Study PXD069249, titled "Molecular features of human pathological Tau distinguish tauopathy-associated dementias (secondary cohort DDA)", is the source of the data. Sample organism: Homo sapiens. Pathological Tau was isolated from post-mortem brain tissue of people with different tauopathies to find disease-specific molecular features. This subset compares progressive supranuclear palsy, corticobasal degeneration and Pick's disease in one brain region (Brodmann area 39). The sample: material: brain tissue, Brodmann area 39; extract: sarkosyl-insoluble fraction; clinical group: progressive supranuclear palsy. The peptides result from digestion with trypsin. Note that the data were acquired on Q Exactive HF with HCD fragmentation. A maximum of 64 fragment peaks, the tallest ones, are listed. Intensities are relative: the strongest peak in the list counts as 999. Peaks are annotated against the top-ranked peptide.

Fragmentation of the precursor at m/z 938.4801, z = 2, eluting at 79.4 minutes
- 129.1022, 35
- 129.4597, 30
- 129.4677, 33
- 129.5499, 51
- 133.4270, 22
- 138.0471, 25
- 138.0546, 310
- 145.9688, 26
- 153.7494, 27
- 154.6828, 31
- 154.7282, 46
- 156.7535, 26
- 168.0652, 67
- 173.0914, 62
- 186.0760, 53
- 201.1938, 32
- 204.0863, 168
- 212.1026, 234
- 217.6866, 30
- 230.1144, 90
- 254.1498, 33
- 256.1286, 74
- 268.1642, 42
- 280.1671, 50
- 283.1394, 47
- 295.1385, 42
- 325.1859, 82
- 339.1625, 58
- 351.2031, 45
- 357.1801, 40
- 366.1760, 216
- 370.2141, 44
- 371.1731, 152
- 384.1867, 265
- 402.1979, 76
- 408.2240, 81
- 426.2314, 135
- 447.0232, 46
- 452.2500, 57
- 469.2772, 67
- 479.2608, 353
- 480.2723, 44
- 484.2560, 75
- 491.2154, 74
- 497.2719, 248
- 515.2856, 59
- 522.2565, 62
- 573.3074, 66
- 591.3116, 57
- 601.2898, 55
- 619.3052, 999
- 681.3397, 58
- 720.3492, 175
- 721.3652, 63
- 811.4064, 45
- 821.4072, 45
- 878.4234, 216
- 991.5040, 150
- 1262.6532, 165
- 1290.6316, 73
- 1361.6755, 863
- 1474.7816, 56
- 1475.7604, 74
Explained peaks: 129.1022 (y1-18), 173.0914 (internal-AT), 212.1026 (b3-18), 230.1144 (b3), 283.1394 (b4-18), 371.1731 (internal-PC(+71.04)V), 384.1867 (b5-18), 402.1979 (b5), 484.2560 (internal-LPC(+71.04)V), 497.2719 (b6-18), 515.2856 (b6), 522.2565 (y4), 601.2898 (y5-18), 619.3052 (y5), 681.3397 (y12^2+), 720.3492 (y6), 821.4072 (y7), 878.4234 (y8), 991.5040 (y9), 1361.6755 (y12), 1474.7816 (y13)
Peptide candidates: {"GATATLPC(+71.04)VLGTTPPS(+27.99)YK": "probable"}
Modified residues: propionamide on C8 and formylation on S16
Molecular formula: C83H134N20O27S
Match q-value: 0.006
Protein match: Hyaluronan and proteoglycan link protein 2 (HAPLN2, Q9GZV7)
Protein positions: 50-67
Taxon: Homo sapiens
Precursor neutral mass: 1874.946 Da
Stretches of unproven order: G1-T3, A4-T5, P7-V9, P15-K18